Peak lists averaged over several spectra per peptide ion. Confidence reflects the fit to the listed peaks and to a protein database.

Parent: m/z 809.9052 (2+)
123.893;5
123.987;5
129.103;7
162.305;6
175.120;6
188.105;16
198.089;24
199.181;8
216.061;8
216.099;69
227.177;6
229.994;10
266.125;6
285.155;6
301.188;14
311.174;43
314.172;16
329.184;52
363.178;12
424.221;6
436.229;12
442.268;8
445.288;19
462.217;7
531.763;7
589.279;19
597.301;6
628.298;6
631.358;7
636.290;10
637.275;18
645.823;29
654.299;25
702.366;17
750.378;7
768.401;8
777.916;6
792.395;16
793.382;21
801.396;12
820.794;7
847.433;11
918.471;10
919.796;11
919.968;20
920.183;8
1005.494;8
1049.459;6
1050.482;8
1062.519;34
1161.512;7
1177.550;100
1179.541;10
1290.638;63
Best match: NTIIN(+0.98)GSASEADAARK [confident]
Mods: deamidation on N5
Monoisotopic mass: 1617.7958 Da
Cleavages seen: 9 of 15
Protein match: Stringent starvation protein A (sspA, P0ACA3)
Protein's organism: Escherichia coli
Labelled peaks: {"y1-H2O": 129.103, "a2": 188.105, "b2-H2O": 198.089, "internal II-CO": 199.181, "b2": 216.099, "internal II": 227.177, "a3": 301.188, "b3-H2O": 311.174, "b3": 329.184, "y8^2": 424.221, "b4": 442.268, "y4": 445.288, "y11^2": 531.763, "y12^2": 589.279, "y6": 631.358, "y13^2": 645.823, "y14^2": 702.366, "parent-NH3^2": 801.396, "y8": 847.433, "y9": 918.471, "y10": 1005.494, "y11": 1062.519, "y12": 1177.550, "y13": 1290.638}

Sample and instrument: Organism(s): Escherichia coli. Dissociation method: HCD.